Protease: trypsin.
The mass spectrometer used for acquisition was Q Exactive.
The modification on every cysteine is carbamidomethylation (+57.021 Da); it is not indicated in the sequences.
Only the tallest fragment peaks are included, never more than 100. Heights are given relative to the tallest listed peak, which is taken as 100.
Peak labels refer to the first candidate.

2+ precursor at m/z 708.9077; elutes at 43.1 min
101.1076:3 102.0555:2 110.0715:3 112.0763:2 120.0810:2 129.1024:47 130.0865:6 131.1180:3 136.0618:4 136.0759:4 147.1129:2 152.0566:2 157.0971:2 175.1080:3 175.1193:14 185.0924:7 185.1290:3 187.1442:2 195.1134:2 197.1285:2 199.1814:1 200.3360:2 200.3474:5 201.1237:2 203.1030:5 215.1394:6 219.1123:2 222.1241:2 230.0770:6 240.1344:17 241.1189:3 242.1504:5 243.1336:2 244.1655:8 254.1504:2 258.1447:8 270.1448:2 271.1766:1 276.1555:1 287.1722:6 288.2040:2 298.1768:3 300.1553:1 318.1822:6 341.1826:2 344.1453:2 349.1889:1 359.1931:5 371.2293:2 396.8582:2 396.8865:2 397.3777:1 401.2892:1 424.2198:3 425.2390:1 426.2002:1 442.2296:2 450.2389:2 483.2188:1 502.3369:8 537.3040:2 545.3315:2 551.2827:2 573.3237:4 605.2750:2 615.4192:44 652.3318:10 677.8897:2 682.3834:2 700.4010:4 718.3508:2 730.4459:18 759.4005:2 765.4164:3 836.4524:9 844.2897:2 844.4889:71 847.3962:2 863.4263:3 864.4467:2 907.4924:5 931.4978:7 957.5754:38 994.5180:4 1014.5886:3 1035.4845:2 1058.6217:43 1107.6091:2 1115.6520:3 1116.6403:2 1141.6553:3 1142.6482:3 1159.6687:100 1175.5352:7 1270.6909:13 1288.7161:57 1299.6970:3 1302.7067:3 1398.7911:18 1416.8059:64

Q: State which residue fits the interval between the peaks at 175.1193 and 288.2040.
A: gap=113.0847; residue=leucine or isoleucine (L/I); residue mass=113.0841

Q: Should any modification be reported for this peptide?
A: No, nothing to report.

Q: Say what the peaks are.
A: [(175.1193, "y1"), (288.2040, "y2"), (401.2892, "y3"), (502.3369, "y4"), (615.4192, "y5"), (730.4459, "y6"), (844.4889, "y7"), (957.5754, "y8"), (1058.6217, "y9"), (1159.6687, "y10"), (1288.7161, "y11"), (258.1447, "b2"), (359.1931, "b3"), (573.3237, "b5"), (271.1766, "y2-NH3"), (1141.6553, "y10-H2O"), (1142.6482, "y10-NH3"), (1270.6909, "y11-H2O"), (240.1344, "b2-H2O"), (241.1189, "b2-NH3"), (341.1826, "b3-H2O"), (442.2296, "b4-H2O"), (101.1076, "a1"), (545.3315, "a5"), (700.4010, "prec-NH3^2+"), (1416.8059, "prec"), (175.1080, "int TT-CO"), (185.0924, "int TT-H2O"), (187.1442, "int TI-CO"), (197.1285, "int TI-H2O"), (203.1030, "int TT"), (215.1394, "int TI"), (230.0770, "int ND"), (102.0555, "immonium E")]

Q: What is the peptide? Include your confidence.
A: KETTINDITIIR
How sure: 99%

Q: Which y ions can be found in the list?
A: y1, y2, y3, y4, y5, y6, y7, y8, y9, y10 and y11.

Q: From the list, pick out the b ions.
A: b2, b3 and b5.

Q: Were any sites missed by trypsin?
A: 1 in total, after K1.